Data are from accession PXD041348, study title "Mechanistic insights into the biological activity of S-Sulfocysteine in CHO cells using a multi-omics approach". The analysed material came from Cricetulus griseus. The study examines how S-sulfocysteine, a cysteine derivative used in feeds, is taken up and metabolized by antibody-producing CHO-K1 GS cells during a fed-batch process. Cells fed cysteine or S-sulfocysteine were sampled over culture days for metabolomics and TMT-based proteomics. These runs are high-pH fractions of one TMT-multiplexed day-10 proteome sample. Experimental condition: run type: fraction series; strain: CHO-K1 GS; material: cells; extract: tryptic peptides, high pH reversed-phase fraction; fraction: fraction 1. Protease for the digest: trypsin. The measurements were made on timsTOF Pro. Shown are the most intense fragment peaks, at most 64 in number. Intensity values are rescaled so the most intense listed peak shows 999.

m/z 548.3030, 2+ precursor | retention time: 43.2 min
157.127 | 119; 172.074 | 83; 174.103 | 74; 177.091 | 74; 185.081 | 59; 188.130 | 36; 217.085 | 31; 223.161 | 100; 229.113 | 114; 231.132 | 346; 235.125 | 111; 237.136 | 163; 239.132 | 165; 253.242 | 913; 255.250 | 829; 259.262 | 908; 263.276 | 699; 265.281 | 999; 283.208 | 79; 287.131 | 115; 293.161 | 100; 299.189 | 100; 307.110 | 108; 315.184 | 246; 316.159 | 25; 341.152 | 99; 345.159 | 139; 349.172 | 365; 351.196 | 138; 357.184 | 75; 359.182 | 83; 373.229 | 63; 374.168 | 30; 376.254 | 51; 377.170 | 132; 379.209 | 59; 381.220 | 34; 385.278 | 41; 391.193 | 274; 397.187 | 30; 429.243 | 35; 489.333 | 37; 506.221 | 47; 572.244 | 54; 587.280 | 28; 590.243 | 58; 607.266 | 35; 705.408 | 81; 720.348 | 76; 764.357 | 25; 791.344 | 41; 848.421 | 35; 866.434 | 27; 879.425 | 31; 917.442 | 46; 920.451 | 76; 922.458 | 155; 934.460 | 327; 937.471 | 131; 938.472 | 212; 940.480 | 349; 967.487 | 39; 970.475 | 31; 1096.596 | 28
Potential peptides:
* [TMTpro]-ALTDSER | highly likely, 90%
PTMs: a TMTpro tag on the N-terminus
Elemental formula: C39[13C]7H79N11[15N]2O17
Calculated mass: 1094.5892 Da
Precursor mass error: +2.0 ppm
Matched intensity: 8%
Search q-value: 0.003
Observed mass: 1094.591 Da
Fragment matches:
391.19	y3
506.22	y4
607.27	y5
720.35	y6
376.25	b1
489.33	b2
705.41	b4
287.13	y2-NH3
374.17	y3-NH3
590.24	y5-NH3